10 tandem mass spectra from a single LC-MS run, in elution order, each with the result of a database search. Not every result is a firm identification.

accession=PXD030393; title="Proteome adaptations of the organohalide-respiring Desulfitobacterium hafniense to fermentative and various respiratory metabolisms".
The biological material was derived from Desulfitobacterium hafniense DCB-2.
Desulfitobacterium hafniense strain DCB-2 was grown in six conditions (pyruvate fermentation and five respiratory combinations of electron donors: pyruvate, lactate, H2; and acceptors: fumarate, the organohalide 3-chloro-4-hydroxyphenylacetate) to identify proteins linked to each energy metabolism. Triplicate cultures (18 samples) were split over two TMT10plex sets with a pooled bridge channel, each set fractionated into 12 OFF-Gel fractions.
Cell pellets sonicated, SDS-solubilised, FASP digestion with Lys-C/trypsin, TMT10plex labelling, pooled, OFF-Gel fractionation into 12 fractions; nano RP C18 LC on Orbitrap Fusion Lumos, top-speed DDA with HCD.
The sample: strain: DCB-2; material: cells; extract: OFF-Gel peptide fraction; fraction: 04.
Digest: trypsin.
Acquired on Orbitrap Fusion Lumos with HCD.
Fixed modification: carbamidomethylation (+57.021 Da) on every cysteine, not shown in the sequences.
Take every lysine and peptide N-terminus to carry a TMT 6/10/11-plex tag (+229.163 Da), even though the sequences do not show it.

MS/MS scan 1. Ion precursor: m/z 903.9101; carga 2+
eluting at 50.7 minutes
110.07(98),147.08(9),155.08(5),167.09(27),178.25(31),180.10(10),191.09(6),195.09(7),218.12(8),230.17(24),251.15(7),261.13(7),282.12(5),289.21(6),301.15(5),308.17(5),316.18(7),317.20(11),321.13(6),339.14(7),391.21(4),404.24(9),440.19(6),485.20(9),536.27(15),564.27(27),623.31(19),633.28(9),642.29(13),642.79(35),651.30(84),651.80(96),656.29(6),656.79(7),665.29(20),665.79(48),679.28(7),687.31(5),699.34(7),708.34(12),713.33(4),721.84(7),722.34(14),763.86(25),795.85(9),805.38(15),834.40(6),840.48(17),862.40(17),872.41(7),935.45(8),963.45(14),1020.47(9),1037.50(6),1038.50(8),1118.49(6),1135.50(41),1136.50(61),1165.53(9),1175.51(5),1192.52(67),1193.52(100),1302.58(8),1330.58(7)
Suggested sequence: SSCSPGGTGDGHLM(+15.99)AQ
Assignment confidence: 99%
Modifications: oxidation on M14 | Protein: Urocanate reductase (Dhaf_3960, B8FSI5) | Observed mass: 1805.806 Da
Ion assignments: Imm-H = 110.07, b4 = 651.30, b11 = 1192.52, b10 = 1135.50, b3 = 564.27, tag ion = 230.17, b12^2 = 665.29, a4 = 623.31, b7 = 862.40, a3 = 536.27, b6 = 805.38, b8 = 963.45, b1 = 317.20, b9 = 1020.47, b2 = 404.24, int(PGGTGD) = 485.20, y1 = 147.08, a8 = 935.45, y2 = 218.12, b13^2 = 721.84, b12-H2O^2 M+1 = 656.79, b12-H2O^2 = 656.29, a7 = 834.40, a1 = 289.21, int(GHL) = 308.17, y3-CH4SO = 301.15

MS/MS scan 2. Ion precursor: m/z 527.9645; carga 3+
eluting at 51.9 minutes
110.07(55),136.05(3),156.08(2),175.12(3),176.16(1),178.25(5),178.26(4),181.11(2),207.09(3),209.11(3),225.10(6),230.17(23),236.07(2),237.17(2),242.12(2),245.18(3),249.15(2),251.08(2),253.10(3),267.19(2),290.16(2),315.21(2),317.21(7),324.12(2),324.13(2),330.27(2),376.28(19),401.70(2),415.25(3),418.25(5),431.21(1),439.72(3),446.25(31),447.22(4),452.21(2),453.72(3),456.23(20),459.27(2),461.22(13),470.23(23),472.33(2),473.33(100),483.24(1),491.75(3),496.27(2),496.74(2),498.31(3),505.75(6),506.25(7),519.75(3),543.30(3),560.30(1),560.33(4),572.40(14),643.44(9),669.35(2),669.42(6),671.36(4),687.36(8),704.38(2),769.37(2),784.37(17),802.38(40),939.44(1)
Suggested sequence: SEP(+15.99)QDHAVPK
Assignment confidence: 55%
Observed mass: 1580.872 Da
Ion assignments: y2 = 473.33, Imm-H = 110.07, b5 = 802.38, b2 = 446.25, tag ion = 230.17, b6^2 = 470.23, y1 = 376.28, b5-H2O = 784.37, y3 = 572.40, b6-H2O^2 = 461.22, y4 = 643.44, b4 = 687.36, b7^2 M+1 = 506.25, b1 = 317.21, int(DH-CO) = 225.10, b7^2 = 505.75, a2 = 418.25, int(HA) = 209.11, int(DH) = 253.10, b7-H2O^2 = 496.74, int(DHA) = 324.13, y2^2 = 237.17, int(P(+15.99)Q) = 242.12, b4-H2O = 669.35, int(HA-CO) = 181.11, b6 = 939.44

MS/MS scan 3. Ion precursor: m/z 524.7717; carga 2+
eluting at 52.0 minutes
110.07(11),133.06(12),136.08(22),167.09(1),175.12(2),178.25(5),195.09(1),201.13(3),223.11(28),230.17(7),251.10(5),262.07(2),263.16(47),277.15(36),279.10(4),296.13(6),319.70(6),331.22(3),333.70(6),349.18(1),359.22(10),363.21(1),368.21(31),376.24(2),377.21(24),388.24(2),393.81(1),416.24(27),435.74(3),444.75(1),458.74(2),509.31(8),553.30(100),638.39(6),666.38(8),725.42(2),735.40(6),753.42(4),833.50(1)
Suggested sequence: EGHISYN
Assignment confidence: 99%
Modifications: only the fixed ones | Protein: Adenine deaminase (ade, B8FPU4) | Observed mass: 1047.529 Da
Ion assignments: b3 = 553.30, b5-H2O^2 = 368.21, int(SY-CO) = 223.11, b2 = 416.24, b5^2 = 377.21, Imm-Y = 136.08, y1 = 133.06, Imm-H = 110.07, b1 = 359.22, b4 = 666.38, tag ion = 230.17, b4^2 = 333.70, y2 = 296.13, a4 = 638.39, b5-H2O = 735.40, int(SY) = 251.10, b5 = 753.42, y2-NH3 = 279.10, int(IS) = 201.13, a1 = 331.22, a2 = 388.24, a5 = 725.42, b6^2 = 458.74, int(GH) = 195.09, int(GH-CO) = 167.09

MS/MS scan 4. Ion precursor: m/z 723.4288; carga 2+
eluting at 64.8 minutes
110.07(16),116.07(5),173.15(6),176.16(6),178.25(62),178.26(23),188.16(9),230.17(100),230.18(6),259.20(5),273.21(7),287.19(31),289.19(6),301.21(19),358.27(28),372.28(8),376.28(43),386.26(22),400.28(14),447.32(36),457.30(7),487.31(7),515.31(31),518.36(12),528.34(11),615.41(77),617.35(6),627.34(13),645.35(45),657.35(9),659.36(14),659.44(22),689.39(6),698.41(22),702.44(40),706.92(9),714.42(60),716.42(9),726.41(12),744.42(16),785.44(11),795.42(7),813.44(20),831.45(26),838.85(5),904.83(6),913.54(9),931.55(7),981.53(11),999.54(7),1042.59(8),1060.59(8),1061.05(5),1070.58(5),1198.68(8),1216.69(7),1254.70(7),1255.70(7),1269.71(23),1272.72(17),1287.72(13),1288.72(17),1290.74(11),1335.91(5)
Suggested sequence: unidentified
Observed mass: 1444.843 Da

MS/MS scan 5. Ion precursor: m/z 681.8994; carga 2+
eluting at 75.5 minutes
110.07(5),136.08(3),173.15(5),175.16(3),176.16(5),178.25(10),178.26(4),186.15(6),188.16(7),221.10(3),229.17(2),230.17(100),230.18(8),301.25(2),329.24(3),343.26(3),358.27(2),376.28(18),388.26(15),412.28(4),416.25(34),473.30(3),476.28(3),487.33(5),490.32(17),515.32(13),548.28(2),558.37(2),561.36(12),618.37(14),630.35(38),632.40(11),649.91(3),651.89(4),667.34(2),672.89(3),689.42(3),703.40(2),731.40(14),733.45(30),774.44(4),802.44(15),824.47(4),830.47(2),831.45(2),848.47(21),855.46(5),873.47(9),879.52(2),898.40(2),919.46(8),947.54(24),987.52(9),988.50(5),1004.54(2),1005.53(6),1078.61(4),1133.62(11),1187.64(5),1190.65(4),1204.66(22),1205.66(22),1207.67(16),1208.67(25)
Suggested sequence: WVDTAANK
Assignment confidence: 99%
Modifications: only the fixed ones | Protein: Large ribosomal subunit protein uL23 (rplW, B8G1W8) | Observed mass: 1361.784 Da
Ion assignments: tag ion = 230.17, b3 = 630.35, b1 = 416.25, y5 = 733.45, y7 = 947.54, y6 = 848.47, y1 = 376.28, y2 = 490.32, a1 = 388.26, b5 = 802.44, b4 = 731.40, b2 = 515.32, y3 = 561.36, y4 = 632.40, b6 = 873.47, b7 = 987.52, a2 = 487.33, b6-H2O = 855.46, a5 = 774.44, prec-H2O^2 = 672.89, y2-NH3 = 473.30, y1-H2O = 358.27, a4 = 703.40, y6-NH3 = 831.45, y6-H2O = 830.47

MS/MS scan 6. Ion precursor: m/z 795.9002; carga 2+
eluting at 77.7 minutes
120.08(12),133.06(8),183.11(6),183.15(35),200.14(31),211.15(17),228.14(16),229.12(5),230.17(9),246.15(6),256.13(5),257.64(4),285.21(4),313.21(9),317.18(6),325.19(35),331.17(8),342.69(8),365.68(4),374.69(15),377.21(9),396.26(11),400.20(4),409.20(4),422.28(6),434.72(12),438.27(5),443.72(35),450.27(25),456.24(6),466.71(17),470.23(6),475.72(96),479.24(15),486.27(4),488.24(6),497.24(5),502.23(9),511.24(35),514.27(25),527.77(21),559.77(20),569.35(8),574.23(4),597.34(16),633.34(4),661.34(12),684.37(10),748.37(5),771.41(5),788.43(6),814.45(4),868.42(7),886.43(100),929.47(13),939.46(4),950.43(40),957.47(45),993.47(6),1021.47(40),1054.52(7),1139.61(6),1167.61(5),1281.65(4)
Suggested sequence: M(+15.99)HFSSDAPINLN
Assignment confidence: 99%
Modifications: oxidation on M1 | Protein: Chaperone protein HtpG (htpG, Q24VT7) | Observed mass: 1589.786 Da
Ion assignments: b6-CH4SO = 886.43, b6^2 = 475.72, b7-CH4SO = 957.47, b7 = 1021.47, b6 = 950.43, int(PIN) = 325.19, b7^2 = 511.24, b2-CH4SO = 450.27, b2 = 514.27, b8^2 = 559.77, b6-H2O^2 = 466.71, b3-CH4SO = 597.34, y2-H2O = 228.14, Imm-F = 120.08, b3 = 661.34, b4-CH4SO = 684.37, b7-H2O^2 = 502.23, tag ion = 230.17, b1 = 377.21, y1 = 133.06, b8-CH4SO = 1054.52, a7 = 993.47, y2 = 246.15, b5-CH4SO = 771.41, b4 = 748.37, int(PINL) = 438.27, b9-CH4SO = 1167.61, y2-NH3 = 229.12, a3 = 633.34, b10-CH4SO = 1281.65, a2 = 486.27

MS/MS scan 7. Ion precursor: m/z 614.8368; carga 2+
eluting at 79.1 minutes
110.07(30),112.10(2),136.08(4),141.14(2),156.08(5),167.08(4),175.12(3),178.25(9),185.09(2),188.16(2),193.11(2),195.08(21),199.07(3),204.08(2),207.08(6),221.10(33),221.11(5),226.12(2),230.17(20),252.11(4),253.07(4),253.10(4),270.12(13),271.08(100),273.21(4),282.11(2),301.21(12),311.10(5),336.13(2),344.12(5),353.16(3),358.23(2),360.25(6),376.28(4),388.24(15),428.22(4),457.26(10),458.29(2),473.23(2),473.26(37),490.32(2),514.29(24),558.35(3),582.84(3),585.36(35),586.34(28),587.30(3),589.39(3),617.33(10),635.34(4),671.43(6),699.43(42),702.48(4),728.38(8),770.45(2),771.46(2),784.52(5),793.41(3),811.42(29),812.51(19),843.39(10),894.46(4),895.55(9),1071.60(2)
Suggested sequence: GADILLM(+15.99)HN
Assignment confidence: 99%
Modifications: oxidation on M7 | Protein: 4Fe-4S ferredoxin (Dhaf_0249, B8G0P8) | Observed mass: 1227.659 Da
Ion assignments: b5 = 699.43, b3 = 473.26, Imm-H = 110.07, b4 = 586.34, tag ion = 230.17, b6 = 812.51, y2 = 270.12, b7-CH4SO = 895.55, a5 = 671.43, a6 = 784.52, y2-H2O = 252.11, y2-NH3 = 253.10, prec-CH4SO^2 = 582.84, a4 = 558.35, y3-CH4SO = 353.16, b2 = 358.23

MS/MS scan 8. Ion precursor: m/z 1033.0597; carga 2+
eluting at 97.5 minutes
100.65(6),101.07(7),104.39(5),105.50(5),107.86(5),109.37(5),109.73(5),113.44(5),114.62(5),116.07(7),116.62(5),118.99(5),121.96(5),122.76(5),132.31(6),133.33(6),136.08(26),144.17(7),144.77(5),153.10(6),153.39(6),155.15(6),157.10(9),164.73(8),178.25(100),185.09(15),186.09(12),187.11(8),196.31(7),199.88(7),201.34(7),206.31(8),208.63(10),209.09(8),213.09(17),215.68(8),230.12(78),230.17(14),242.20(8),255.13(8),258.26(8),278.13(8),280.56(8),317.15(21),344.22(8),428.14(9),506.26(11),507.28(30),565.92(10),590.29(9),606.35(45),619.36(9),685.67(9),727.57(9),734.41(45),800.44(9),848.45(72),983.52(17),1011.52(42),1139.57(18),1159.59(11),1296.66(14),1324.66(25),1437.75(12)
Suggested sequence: NYVQNYQGQLIVVSPN
Assignment confidence: 99%
Modifications: only the fixed ones | Protein: Aminotransferase (Dhaf_2311, B8FTA8) | Observed mass: 2064.105 Da
Ion assignments: y2 = 230.12, b5 = 848.45, b4 = 734.41, b3 = 606.35, b6 = 1011.52, b2 = 507.28, Imm-Y = 136.08, b9 = 1324.66, y3 = 317.15, b7 = 1139.57, a6 = 983.52, y2-NH3 = 213.09, int(SP) = 185.09, tag ion = 230.17, a9 = 1296.66, int(QG) = 186.09, b10 = 1437.75, int(SP-CO) = 157.10, b1 = 344.22, int(VS) = 187.11, Imm-Q = 101.07

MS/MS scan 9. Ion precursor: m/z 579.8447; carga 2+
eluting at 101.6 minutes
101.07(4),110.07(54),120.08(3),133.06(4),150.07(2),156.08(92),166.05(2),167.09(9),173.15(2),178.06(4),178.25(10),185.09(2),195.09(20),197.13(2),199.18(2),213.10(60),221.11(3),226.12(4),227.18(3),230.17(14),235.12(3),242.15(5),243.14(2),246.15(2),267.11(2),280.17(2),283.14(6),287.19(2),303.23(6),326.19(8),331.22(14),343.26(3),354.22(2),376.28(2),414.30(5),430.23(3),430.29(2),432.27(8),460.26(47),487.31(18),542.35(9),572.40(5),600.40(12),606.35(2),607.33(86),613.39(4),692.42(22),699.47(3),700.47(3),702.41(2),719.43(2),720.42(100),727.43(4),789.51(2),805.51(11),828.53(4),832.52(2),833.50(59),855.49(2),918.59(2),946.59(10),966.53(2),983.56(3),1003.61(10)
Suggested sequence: TEFLLLGH
Assignment confidence: 99%
Modifications: only the fixed ones | Protein: Cobalamin (Vitamin B12) biosynthesis CbiX protein (Dhaf_1302, B8G240) | Observed mass: 1157.675 Da
Ion assignments: b4 = 720.42, y1 = 156.08, b3 = 607.33, y2 = 213.10, b5 = 833.50, Imm-H = 110.07, b2 = 460.26, a4 = 692.42, y2-H2O = 195.09, tag ion = 230.17, b1 = 331.22, a5 = 805.51, b6 = 946.59, b7 = 1003.61, a2 = 432.27, y3 = 326.19, a1 = 303.23, Imm-F = 120.08, int(LL) = 227.18, a6 = 918.59, int(LL-CO) = 199.18, b4-H2O = 702.41

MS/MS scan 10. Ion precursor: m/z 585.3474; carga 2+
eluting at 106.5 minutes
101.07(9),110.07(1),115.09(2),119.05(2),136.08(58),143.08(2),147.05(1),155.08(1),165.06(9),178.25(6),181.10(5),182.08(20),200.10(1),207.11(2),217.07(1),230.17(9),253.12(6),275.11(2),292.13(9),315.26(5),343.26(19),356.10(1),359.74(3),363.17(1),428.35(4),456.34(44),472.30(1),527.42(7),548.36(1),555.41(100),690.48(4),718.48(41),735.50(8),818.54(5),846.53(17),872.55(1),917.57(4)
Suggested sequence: LLVYQAAY
Assignment confidence: 99%
Modifications: only the fixed ones | Protein: Acyl-CoA dehydrogenase domain protein (Dhaf_2863, B8FXG7) | Observed mass: 1168.680 Da
Ion assignments: b3 = 555.41, Imm-Y = 136.08, b2 = 456.34, b4 = 718.48, y1 = 182.08, b1 = 343.26, b5 = 846.53, tag ion = 230.17, int(YQ) = 292.13, Imm-Q = 101.07, a3 = 527.42, y2 = 253.12, a1 = 315.26, a5 = 818.54, a4 = 690.48, b6 = 917.57, a2 = 428.35, int(AA-CO) = 115.09, int(AA) = 143.08, int(YQA) = 363.17, int(QA) = 200.10